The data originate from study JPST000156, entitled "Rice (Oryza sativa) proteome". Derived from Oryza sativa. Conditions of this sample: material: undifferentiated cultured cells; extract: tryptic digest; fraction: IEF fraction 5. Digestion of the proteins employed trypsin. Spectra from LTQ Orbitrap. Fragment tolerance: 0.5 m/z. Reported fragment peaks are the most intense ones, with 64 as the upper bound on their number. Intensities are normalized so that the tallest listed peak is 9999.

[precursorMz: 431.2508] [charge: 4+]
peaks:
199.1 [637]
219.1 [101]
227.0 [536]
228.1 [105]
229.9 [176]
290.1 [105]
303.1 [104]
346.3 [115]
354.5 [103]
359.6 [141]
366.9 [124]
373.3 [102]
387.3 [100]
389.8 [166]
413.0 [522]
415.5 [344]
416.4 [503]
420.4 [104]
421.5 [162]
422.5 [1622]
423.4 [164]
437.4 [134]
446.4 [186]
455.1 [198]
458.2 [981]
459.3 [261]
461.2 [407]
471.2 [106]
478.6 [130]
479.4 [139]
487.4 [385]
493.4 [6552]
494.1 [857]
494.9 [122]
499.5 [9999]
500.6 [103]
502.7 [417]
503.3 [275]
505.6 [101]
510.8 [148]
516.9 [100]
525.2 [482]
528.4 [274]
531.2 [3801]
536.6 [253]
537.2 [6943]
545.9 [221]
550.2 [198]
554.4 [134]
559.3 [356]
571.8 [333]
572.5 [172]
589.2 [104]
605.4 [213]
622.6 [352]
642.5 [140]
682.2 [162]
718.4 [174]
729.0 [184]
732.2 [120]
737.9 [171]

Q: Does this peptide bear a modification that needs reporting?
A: No, none.

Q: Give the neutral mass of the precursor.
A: The expression (m/z − 1.00728) × 4 evaluates to 1720.974 Da.

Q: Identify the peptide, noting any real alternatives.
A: LLDHTSVTHLFPITK, 99%

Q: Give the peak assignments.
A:
y4+	458.2
y5+	605.4
y9++	528.4
y10++	571.8
y11++	622.6
y13+++	499.5
y14+++	537.2
b2+	227.0
b9++	502.7
b10++	559.3
b11+++	422.5
a2+	199.1
b9-H2O++ or b9-NH3++	494.1
y4+ M+1	459.3

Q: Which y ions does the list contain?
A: y4, y5, y9, y10, y11, y13 and y14.

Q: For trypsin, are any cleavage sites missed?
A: No site was missed.